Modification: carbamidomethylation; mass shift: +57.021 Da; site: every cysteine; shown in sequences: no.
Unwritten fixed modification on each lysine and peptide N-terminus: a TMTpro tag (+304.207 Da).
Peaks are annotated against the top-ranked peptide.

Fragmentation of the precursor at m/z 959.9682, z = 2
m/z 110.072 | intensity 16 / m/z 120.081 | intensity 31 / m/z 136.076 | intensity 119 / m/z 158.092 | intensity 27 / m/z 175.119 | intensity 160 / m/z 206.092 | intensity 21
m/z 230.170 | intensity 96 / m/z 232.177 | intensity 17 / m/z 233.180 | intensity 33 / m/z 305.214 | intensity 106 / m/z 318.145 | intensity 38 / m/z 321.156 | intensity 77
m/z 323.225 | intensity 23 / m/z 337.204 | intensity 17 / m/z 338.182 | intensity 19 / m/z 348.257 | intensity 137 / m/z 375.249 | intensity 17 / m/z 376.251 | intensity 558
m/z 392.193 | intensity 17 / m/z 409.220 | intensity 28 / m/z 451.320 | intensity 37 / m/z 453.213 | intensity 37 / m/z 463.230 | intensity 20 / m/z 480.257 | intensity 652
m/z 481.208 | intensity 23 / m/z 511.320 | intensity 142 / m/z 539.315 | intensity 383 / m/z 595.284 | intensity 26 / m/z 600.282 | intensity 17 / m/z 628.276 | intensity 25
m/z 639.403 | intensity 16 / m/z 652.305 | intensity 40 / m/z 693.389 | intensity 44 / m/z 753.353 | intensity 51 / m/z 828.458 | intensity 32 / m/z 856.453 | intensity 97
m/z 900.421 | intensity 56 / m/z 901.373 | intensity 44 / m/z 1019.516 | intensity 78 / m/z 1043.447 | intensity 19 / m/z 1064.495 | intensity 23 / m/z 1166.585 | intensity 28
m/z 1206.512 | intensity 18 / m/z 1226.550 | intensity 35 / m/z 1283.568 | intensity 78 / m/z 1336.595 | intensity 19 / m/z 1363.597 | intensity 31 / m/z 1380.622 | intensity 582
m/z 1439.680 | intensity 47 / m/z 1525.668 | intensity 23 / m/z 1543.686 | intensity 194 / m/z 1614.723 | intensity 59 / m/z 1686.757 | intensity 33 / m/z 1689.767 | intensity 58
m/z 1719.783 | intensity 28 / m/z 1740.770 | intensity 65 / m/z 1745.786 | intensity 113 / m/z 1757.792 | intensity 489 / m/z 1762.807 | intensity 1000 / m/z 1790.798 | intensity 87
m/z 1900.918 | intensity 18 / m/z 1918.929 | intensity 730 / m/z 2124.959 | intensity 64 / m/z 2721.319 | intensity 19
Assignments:
y1: 175.119
y2: 338.182
y3: 409.220
y4: 480.257
y5: 595.284
y6: 652.305
y7: 753.353
y8: 900.421
y10: 1226.550
y11: 1283.568
y12: 1380.622
y13: 1543.686
b1: 376.251
b2: 539.315
b4: 693.389
b5: 856.453
b6: 1019.516
b7: 1166.585
b10: 1439.680
y1-NH3: 158.092
y2-NH3: 321.156
y3-NH3: 392.193
y4-NH3: 463.230
y12-NH3: 1363.597
y13-H2O: 1525.668
a1: 348.257
a2: 511.320
a5: 828.458
precursor: 1918.929
int(YPG): 318.145
int(YPGY): 481.208
int(PGYYF): 628.276
F immonium: 120.081
Y immonium: 136.076
intact tag: 305.214
Candidate sequences:
  AYPGYYFTGDAAYR: 99%
Theoretical neutral mass: 1917.9222 Da
Precursor mass error: -0.2 ppm
Share of listed intensity explained: 65%
Backbone bonds with an ion: 13 of 13
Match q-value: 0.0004
Taxon: Python bivittatus
Residues the ladder does not order: none

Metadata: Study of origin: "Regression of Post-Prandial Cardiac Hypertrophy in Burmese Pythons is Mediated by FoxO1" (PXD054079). Sample from Python bivittatus. Conditions of this sample: material: heart ventricle tissue; mixed: pooled feeding timepoints (TMT multiplex). Peptides were generated by digestion with trypsin. Mass spectrometer used: Q Exactive HF-X. Charge deconvolution was applied to those fragments whose charge was readable.